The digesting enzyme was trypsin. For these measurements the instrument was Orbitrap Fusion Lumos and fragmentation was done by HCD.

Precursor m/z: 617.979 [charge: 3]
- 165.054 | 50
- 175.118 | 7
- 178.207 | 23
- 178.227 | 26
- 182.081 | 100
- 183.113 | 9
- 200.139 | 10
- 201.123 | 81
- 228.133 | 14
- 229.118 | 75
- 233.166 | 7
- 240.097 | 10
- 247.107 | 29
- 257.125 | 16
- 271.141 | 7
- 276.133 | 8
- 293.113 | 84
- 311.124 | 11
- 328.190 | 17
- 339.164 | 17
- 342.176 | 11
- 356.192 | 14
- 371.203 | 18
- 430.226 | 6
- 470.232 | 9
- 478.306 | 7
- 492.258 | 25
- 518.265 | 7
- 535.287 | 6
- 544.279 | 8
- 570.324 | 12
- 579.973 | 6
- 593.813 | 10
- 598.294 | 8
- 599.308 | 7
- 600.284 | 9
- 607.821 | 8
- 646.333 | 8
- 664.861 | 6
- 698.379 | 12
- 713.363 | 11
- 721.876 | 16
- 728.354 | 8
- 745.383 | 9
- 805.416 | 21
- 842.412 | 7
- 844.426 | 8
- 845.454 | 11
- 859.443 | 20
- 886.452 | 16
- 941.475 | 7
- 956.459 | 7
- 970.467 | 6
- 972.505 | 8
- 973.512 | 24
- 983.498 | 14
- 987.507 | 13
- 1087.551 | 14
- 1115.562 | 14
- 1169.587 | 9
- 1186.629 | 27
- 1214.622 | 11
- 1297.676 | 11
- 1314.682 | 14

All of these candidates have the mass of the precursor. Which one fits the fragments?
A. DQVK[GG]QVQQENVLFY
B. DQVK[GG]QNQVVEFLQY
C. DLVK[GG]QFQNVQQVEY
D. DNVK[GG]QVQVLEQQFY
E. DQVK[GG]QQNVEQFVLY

C, i.e. DLVK[GG]QFQNVQQVEY. b and y ions matched to peaks: 3 for A, 2 for B, 14 for C, 2 for D and 2 for E.

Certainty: 99%
Fragment assignments: 182.08 y1; 311.12 y2; 229.12 b2; 328.19 b3; 570.32 b4; 698.38 b5; 845.45 b6; 973.51 b7; 1087.55 b8; 544.28 b8(2+); 1186.63 b9; 593.81 b9(2+); 1314.68 b10; 721.88 b11(2+); 293.11 y2-H2O; 1169.59 b9-NH3; 713.36 b11-NH3(2+); 201.12 a2; 200.14 internal VQ-CO; 228.13 internal VQ; 257.13 internal QQ; 276.13 internal QF; 342.18 internal QNV; 356.19 internal VQQ; 371.20 internal K[GG]Q; 646.33 internal K[GG]QFQ